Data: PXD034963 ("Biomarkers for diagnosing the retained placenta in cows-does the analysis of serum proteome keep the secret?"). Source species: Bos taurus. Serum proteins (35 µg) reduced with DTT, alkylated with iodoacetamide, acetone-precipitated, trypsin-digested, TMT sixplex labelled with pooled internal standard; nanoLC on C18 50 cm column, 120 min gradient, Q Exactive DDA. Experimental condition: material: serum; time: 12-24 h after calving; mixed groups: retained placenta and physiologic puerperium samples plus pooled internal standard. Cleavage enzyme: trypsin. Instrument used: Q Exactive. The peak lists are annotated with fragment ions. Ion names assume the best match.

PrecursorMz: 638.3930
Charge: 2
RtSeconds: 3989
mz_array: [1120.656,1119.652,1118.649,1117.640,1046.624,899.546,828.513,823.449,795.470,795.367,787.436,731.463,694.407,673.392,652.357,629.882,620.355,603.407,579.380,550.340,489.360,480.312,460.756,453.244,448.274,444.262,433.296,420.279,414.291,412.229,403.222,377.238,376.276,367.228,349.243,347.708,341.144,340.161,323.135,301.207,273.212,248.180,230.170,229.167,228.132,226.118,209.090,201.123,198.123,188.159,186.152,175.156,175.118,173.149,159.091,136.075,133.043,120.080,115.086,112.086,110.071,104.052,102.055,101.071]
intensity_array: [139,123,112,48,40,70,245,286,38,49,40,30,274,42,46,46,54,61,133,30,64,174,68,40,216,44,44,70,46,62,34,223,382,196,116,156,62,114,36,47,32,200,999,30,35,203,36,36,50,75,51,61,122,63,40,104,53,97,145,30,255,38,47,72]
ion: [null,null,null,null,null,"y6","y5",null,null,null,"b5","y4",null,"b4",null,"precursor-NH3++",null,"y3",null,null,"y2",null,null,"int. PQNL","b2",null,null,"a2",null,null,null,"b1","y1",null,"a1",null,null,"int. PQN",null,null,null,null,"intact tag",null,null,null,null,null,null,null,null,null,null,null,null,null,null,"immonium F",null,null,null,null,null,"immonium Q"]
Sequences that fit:
  [TMT6plex]-FAPQNLK[TMT6plex] | very strong, 99%
PTMs: a TMT 6/10/11-plex tag on the N-terminus and a TMT 6/10/11-plex tag on K7
Precursor mass error: -3.0 ppm
Share of listed intensity explained: 42%
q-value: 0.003
Protein match: Inter-alpha-trypsin inhibitor heavy chain H1 (ITIH1, Q0VCM5)
Location: 276-282
Organism: Bos taurus
Measured neutral mass: 1274.771 Da
Peptide ends: one end was not made by the enzyme
Residues the ladder does not order: none